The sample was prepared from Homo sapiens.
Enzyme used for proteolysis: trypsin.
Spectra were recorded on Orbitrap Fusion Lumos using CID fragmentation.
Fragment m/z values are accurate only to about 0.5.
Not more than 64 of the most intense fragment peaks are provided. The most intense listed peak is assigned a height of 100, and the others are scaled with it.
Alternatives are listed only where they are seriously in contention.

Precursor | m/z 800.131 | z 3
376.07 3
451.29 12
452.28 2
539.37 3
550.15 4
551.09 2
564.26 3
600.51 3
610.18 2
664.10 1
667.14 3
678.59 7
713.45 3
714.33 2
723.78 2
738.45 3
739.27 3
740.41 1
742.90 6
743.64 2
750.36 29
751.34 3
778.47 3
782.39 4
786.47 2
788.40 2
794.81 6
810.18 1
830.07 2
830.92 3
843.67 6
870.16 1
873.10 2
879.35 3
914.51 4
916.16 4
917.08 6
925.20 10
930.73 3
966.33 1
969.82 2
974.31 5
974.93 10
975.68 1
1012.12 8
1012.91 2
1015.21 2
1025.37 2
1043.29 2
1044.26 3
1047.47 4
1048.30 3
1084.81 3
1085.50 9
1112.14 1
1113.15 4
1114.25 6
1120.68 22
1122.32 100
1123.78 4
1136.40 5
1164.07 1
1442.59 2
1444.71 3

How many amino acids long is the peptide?
13 amino acid residues.

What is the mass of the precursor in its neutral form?
Subtract 1.00728 from the m/z and multiply the result by 3: 2397.371 Da.

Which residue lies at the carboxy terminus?
That is lysine (K).

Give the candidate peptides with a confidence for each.
[+304.2071]-AYAEALK[+304.2071]ENSYVK[+304.2071]
Probability: 99%

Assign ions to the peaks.
y1 +K[+304.2071] at 451.29 | y3 +YV at 713.45 | y5 +NS at 914.51 | y7^2 +K[+304.2071]E at 738.45 | y11^2 at 930.73 | y12^2 +Y at 1012.12 | b1 +[+304.2071]-A at 376.07 | b2 +Y at 539.37 | b3 +A at 610.18 | b4 +E at 739.27 | b7^2 +ALK[+304.2071] at 678.59 | b8^2 +E at 742.90 | b10^2 +NS at 843.67 | b11^2 +Y at 925.20 | b12^2 +V at 974.93 | y1 13C at 452.28 | y3 13C at 714.33 | b4 13C at 740.41

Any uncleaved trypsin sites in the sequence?
1 left uncut: after K7.

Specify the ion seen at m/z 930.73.
Ion y11^2 is the peak at m/z 930.73: the last 11 residues (AEALKENSYVK), charge 2+.